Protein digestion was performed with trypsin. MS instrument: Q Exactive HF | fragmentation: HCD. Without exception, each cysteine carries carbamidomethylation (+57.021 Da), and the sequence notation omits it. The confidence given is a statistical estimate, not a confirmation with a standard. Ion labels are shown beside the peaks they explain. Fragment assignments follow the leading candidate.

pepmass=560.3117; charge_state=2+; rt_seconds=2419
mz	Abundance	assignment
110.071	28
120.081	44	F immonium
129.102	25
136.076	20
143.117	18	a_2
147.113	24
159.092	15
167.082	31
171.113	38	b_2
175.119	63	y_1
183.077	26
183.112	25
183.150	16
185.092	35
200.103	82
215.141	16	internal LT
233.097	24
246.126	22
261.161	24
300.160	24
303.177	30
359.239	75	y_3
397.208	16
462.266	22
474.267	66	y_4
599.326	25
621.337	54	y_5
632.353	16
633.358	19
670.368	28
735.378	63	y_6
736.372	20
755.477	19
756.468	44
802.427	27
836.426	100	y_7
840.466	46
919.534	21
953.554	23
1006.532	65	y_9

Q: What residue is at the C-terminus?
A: Arginine (R)

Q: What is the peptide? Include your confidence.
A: LGLTNFN[+0.9840]AIR
Posterior probability: 0.99
Could also be: -

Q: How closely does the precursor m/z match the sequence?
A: The calculated m/z comes out at 560.3115, for an error of +0.4 ppm.

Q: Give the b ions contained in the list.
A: b2.